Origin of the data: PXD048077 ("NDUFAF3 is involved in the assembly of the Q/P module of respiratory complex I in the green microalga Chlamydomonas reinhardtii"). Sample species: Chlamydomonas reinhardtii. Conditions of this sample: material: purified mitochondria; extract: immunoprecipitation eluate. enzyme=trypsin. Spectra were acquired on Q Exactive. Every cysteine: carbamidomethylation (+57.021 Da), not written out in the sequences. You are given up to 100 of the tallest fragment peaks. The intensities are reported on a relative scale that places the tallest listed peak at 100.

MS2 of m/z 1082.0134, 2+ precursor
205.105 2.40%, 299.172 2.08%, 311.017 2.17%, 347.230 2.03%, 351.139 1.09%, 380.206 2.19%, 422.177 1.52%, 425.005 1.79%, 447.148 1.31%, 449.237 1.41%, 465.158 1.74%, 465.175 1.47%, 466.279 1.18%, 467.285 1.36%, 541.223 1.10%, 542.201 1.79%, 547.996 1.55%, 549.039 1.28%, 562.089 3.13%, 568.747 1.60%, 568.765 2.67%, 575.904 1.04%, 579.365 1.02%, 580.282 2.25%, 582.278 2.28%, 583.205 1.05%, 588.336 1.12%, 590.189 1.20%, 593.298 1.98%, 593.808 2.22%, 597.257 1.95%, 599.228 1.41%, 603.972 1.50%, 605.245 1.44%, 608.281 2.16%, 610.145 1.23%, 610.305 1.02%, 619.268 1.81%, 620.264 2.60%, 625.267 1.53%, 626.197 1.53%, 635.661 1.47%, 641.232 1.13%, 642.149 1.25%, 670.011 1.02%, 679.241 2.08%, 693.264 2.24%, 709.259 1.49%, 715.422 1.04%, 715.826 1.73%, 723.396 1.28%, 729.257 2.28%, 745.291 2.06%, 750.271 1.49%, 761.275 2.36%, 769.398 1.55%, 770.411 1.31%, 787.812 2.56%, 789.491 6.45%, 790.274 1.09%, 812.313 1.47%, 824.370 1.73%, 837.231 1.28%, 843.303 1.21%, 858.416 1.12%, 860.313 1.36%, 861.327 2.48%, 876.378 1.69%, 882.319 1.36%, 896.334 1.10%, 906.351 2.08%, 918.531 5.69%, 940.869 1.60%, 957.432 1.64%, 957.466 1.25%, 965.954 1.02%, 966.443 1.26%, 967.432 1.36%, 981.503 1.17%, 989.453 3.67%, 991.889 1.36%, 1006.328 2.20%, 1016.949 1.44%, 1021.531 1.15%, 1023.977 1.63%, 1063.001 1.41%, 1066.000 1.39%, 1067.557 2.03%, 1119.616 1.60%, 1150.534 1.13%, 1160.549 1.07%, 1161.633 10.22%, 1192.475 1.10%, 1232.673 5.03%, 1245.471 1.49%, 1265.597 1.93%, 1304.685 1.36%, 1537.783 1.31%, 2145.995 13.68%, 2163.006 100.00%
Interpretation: TMYDDYAANAEEPIIYKR (90%)
Formula: C96H143N23O32S
Theoretical neutral mass: 2161.9990 Da
Error: +6.1 ppm
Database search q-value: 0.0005
Source protein: Mitochondrial NADH:ubiquinone oxidoreductase 16 kDa subunit (CHLRE_08g378050v5, Q6QAY0)
Position in protein: 48-65
Taxon: Chlamydomonas reinhardtii
Peak identities: 2163.01 precursor; 789.49 y6; 918.53 y7; 1232.67 y10; 769.40 y13^2+; 1245.47 b11; 860.31 b7; 1537.78 y13; 957.47 y16-NH3^2+; 466.28 y3; 579.37 y4; 965.95 y16^2+